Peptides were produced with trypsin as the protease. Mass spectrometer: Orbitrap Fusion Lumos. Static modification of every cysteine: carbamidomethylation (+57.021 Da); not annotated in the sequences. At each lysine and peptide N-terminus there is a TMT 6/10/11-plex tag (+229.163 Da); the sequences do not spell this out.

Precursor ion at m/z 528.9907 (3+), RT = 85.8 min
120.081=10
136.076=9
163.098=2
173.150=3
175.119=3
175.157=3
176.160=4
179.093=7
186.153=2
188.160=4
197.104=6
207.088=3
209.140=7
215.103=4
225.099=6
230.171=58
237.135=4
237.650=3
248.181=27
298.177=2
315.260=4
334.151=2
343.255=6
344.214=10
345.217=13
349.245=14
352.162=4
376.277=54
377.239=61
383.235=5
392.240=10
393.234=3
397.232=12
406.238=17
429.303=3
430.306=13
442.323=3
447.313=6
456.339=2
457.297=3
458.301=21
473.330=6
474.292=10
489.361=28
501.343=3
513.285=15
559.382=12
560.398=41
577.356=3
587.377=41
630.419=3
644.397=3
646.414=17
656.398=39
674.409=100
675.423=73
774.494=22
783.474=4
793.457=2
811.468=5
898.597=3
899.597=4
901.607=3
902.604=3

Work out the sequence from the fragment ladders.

The neutral mass is 1583.950 Da for the 3+ precursor at m/z 528.9907.

We read the y series from the C-terminus, starting from water plus a proton (19.018):
y1 376.277: +357.259 = K(+229.16)
y2 489.361: +113.084 = L/I
y3 560.398: +71.037 = A
y4 675.423: +115.025 = D
y5 774.494: +99.071 = V
Last y -> MH+ (whole peptide): 810.46 = unidentified residues

We read the b series from the N-terminus, starting from a proton (1.007):
b1 377.239: +376.232 = F with the terminal +229.16
b2 474.292: +97.053 = P
b3 587.377: +113.085 = L/I
b4 674.409: +87.032 = S
b5 811.468: +137.059 = H

The peptide that matches is FPLSHVDALK, with a calculated mass of 1583.944 Da. The steps do not tell L from I, so the letters chosen there are not shown by the ladders.

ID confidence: confident, 99%
Fragment ions:
y1 376.28
y2 489.36
y3 560.40
y4 675.42
y5 774.49
b1 377.24
b2 474.29
b3 587.38
b4 674.41
b5 811.47
b5++ 406.24
b7++ 513.29
b4-H2O 656.40
b5-H2O 793.46
b5-H2O++ 397.23
a1 349.25
a3 559.38
a4 646.41
a5 783.47
internal SH-CO 197.10
internal SH-H2O 207.09
internal HV-CO 209.14
internal VD 215.10
internal SH 225.10
internal HV 237.14
internal PLS 298.18
internal HVD 352.16
imm(F) 120.08
whole tag 230.17